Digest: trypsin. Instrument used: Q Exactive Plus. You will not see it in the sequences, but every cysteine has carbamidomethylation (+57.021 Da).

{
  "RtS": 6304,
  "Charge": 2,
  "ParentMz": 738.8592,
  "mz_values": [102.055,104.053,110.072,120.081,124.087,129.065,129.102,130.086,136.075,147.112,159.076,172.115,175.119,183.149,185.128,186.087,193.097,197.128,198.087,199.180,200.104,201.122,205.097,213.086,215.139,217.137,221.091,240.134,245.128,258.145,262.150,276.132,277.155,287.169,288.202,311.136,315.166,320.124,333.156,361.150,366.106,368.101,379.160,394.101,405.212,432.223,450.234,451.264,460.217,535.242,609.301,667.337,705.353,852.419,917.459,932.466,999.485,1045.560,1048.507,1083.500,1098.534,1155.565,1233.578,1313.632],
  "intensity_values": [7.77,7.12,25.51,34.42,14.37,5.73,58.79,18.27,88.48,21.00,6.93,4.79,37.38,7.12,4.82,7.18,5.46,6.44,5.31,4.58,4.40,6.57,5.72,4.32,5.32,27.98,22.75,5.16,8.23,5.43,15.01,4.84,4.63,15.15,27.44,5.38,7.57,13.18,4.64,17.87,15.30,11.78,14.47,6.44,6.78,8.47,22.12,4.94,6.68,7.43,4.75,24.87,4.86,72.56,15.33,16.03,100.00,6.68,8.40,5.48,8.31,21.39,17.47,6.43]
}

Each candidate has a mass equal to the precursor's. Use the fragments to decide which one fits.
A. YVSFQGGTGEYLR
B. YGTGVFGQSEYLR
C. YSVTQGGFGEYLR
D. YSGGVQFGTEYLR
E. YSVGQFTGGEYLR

Answer: B
Matches among the b and y ions: 5 for A, 10 for B, 4 for C, 4 for D and 5 for E.

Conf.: 99%
Peak annotations: 102.055 immonium E; 120.081 immonium F; 136.075 immonium Y; 159.076 GT internal; 175.119 y1; 186.087 GQ internal; 193.097 a2; 205.097 FG internal; 221.091 b2; 240.134 TGV-H2O internal; 258.145 TGV internal; 277.155 YL internal; 288.202 y2; 315.166 GTGV internal; 333.156 FGQ internal; 361.150 b4-H2O; 379.160 b4; 405.212 TGVF internal; 432.223 VFGQ internal; 451.264 y3; 460.217 b5-H2O; 667.337 y5; 852.419 y7; 999.485 y8; 1155.565 y10; 1313.632 y12